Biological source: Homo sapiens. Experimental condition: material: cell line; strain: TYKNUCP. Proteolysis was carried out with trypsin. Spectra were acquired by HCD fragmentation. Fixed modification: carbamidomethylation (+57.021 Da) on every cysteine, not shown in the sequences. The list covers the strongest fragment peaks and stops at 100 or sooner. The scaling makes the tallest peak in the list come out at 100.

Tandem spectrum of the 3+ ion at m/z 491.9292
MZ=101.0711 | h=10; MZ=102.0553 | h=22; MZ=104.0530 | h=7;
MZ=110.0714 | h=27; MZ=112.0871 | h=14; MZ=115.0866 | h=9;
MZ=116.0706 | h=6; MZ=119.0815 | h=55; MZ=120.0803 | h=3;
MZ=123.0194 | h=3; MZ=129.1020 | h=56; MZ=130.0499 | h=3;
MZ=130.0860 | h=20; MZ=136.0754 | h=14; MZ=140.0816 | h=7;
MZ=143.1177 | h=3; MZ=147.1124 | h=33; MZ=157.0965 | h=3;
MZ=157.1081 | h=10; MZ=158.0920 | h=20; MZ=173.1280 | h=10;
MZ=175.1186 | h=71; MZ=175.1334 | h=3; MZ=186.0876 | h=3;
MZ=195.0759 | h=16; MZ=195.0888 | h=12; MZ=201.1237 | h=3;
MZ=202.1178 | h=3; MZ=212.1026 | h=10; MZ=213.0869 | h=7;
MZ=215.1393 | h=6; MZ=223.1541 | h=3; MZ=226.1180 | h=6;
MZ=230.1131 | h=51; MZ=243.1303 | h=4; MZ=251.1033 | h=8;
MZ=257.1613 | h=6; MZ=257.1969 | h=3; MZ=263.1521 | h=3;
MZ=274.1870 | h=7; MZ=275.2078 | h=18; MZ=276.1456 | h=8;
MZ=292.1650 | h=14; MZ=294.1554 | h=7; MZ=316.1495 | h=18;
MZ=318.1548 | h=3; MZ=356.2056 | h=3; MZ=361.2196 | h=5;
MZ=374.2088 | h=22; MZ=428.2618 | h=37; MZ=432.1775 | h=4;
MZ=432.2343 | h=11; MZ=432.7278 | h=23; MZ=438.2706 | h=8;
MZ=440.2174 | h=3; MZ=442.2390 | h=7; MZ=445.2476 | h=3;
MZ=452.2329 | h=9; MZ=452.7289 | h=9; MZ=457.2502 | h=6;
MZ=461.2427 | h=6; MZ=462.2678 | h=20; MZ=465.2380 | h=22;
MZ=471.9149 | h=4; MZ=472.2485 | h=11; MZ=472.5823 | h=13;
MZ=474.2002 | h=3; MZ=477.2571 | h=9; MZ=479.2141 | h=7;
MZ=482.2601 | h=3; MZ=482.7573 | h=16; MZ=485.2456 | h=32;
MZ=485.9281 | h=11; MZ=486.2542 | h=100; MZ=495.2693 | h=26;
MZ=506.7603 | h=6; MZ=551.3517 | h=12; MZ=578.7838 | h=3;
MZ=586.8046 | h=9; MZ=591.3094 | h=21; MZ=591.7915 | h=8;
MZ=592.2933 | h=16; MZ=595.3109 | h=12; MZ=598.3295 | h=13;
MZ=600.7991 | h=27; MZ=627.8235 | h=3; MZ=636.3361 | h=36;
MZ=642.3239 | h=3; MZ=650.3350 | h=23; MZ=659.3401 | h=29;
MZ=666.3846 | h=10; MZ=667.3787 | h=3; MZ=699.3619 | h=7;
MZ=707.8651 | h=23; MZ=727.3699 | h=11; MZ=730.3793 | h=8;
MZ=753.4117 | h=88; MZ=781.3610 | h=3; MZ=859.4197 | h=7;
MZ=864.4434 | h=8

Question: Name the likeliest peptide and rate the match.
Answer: RQAEIERETSVR (prob. 99%)

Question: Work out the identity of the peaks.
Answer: imm(Q) (101.0711); imm(E) (102.0553); imm(R-NH3) (112.0871); y1-H2O (157.1081); y1-NH3 (158.0920); y1 (175.1186); y2-NH3 (257.1613); y2 (274.1870); b3 (356.2056); y3 (361.2196); y6(2+) (374.2088); b7(2+) (442.2390); a4 (457.2502); y4 (462.2678); b4 (485.2456); prec-H2O(3+) (485.9281); prec-NH3(3+) (486.2542); y8(2+) (495.2693); b8(2+) (506.7603); y10-NH3(2+) (586.8046); y5 (591.3094); b10-H2O(2+) (591.7915); b10-NH3(2+) (592.2933); y10(2+) (595.3109); b5 (598.3295); b10(2+) (600.7991); b11(2+) (650.3350); y11(2+) (659.3401); b6 (727.3699); y6-NH3 (730.3793); y7-NH3 (859.4197)

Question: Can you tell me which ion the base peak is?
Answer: For m/z 486.2542, the assignment is prec-NH3(3+): the whole peptide after loss of ammonia.

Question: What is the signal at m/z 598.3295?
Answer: You are looking at b5 at m/z 598.3295, which corresponds to the first 5 residues (RQAEI), charge 1+.

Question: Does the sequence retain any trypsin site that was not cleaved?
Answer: 2; cleavage was missed after R1 and R7.